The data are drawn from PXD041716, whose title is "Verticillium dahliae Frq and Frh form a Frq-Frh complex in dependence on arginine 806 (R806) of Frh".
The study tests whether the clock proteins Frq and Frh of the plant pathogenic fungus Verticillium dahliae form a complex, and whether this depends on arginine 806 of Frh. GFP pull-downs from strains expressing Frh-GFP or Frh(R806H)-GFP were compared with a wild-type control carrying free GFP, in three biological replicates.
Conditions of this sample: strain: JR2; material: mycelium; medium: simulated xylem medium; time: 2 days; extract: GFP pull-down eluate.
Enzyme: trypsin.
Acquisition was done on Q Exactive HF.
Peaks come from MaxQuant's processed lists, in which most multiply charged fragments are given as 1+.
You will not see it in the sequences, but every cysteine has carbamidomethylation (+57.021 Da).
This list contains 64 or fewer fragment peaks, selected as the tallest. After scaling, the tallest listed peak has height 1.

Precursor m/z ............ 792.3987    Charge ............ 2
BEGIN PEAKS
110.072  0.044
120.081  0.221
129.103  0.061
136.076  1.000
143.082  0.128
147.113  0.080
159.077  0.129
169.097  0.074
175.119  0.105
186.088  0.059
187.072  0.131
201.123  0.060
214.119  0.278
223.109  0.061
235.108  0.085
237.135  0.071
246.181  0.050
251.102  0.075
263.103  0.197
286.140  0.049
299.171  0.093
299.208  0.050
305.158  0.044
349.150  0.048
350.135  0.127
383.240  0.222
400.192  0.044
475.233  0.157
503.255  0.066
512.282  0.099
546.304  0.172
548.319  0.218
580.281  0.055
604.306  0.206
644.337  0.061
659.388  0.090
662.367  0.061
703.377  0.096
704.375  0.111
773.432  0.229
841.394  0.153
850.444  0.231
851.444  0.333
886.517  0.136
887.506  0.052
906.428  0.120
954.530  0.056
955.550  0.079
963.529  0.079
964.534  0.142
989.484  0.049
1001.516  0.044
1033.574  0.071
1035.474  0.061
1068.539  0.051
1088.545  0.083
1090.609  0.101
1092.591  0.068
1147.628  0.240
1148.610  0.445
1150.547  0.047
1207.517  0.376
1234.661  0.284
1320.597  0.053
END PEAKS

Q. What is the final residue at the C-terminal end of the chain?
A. The residue is lysine (K).

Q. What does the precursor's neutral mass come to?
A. First m/z − 1.00728, then × 2: 1582.783 Da.

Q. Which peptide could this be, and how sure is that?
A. DAYSGGFINLYHVK
P(correct): 99%

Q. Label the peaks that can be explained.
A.
| m/z | ion |
|---|---|
| 136.076 | immonium Y |
| 1234.661 | y11 |
| 1147.628 | y10 |
| 773.432 | y6 |
| 383.240 | y3 |
| 120.081 | immonium F |
| 546.304 | y4 |
| 886.517 | y7 |
| 187.072 | b2 |
| 159.077 | a2 |
| 350.135 | b3 |
| 1090.609 | y9 |
| 659.388 | y5 |
| 147.113 | y1 |
| 129.103 | y1-H2O |
| 1320.597 | b12-H2O |
| 246.181 | y2 |
| 349.150 | int(SGGF) |
| 110.072 | immonium H |

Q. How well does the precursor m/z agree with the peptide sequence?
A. Computed m/z 792.3963, giving +3.1 ppm error.

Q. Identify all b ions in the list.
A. b2 and b3.